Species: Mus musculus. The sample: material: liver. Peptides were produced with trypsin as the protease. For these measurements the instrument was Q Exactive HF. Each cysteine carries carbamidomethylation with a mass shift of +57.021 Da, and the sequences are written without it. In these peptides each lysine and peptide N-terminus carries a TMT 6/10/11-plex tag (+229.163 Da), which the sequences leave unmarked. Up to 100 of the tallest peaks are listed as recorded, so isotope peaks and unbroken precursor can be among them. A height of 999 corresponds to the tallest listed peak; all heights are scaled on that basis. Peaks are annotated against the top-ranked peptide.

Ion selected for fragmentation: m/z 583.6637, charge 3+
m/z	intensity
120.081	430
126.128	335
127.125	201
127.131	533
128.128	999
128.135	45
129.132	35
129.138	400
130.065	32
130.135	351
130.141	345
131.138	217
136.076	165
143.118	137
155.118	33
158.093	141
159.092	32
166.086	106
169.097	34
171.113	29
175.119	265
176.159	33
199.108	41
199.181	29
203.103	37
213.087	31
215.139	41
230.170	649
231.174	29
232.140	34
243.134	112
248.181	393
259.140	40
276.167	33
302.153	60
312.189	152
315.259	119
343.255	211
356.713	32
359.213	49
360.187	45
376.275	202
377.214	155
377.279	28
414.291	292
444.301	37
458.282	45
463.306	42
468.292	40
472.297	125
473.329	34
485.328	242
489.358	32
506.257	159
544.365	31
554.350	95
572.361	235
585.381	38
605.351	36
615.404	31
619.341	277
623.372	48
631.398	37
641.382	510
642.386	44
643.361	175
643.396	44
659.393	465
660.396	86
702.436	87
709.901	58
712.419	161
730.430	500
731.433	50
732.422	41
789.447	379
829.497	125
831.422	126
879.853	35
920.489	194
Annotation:
mz,ion
175.119,y1 +R
276.167,y2 +T
377.214,y3 +T
506.257,y4 +E
619.341,y5 +I
732.422,y6 +L
789.447,y7 +G
920.489,y8 +M
343.255,b1 +I
414.291,b2 +A
485.328,b3 +A
572.361,b4 +S
659.393,b5 +S
730.430,b6 +A
829.497,b7 +V
158.093,y1-NH3
259.140,y2-NH3
360.187,y3-NH3
554.350,b4-H2O
641.382,b5-H2O
712.419,b6-H2O
315.259,a1
544.365,a4
631.398,a5
702.436,a6
143.118,int. AV-CO
171.113,int. AV
203.103,int. TT
215.139,int. IE-CO
243.134,int. IE
302.153,int. AVM
230.170,intact tag
126.128,reporter ion
127.125,reporter ion
127.131,reporter ion
128.128,reporter ion
128.135,reporter ion
129.132,reporter ion
129.138,reporter ion
130.135,reporter ion
130.141,reporter ion
131.138,reporter ion
231.174,intact tag 13C
642.386,b5-H2O 13C
660.396,b5 13C
731.433,b6 13C
Interpretation: IAASSAVMGLIETTR
Confidence in the match: 99%
Mods: only the fixed ones; Formula: C72[13C]4H134N19[15N]O24S; Error: -0.7 ppm; Cleavages seen: 14 of 14; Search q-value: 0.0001; Source protein: Enoyl-CoA hydratase domain-containing protein 2, mitochondrial (Echdc2, Q3TLP5); Residues: 155-169; Taxon: Mus musculus; Observed mass: 1747.969 Da